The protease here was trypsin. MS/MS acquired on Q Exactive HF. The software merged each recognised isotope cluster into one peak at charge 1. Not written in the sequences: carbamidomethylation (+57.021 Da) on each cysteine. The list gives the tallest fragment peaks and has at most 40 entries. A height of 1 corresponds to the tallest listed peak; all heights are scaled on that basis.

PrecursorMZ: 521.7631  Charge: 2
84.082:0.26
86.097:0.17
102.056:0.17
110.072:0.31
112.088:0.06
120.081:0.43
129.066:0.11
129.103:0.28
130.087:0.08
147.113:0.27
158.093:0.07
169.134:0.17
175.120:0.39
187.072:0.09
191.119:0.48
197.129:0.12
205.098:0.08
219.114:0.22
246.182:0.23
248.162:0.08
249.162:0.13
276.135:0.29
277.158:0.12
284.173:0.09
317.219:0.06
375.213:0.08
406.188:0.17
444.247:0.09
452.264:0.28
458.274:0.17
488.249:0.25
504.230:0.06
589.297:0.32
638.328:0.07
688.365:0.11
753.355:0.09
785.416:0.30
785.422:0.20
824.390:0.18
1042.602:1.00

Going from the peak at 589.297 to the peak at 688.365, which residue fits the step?
gap=99.068; residue=valine (V); residue mass=99.068

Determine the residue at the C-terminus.
Arginine, symbol R.

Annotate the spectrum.
102.056: imm. E
112.088: imm. R-NH3
129.066: b2
158.093: y1-NH3
175.120: y1
488.249: y4
589.297: y5
688.365: y6
785.416: y7

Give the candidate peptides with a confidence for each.
AGEPVTPSER - 0.99

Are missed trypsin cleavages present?
No missed sites.

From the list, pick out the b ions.
b2.